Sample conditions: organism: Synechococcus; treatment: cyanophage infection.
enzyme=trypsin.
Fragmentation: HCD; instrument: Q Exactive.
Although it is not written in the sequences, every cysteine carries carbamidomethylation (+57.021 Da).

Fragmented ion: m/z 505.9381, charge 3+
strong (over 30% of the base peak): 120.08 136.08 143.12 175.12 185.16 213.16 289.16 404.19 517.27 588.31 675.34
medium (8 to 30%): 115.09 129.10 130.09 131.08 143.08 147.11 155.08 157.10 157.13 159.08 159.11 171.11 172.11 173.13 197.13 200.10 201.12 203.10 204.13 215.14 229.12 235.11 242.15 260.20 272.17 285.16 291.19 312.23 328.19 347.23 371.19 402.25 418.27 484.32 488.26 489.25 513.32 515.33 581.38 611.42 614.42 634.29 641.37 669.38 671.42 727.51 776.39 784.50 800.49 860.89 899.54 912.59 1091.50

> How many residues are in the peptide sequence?
A total of 14 residues.

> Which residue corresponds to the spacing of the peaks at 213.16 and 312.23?
They sit 99.07 apart, and that matches valine (V) (residue mass 99.07).

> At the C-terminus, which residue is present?
R, that is, arginine.

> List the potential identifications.
VLVLDEATSALDNR
Est. probability: 99%
Could also be: -

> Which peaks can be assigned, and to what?
175.12 [y1]; 289.16 [y2]; 404.19 [y3]; 517.27 [y4]; 588.31 [y5]; 675.34 [y6]; 776.39 [y7]; 1091.50 [y10]; 213.16 [b2]; 312.23 [b3]; 669.38 [b6]; 185.16 [a2]; 328.19 [int. VLD]
Further peaks fit a co-eluting peptide: IDLGVLVAGR, 2+, precursor 506.81. Ions: 229.12 [b2]; 402.25 [y4]; 515.33 [y5]; 671.42 [y7]; 784.50 [y8]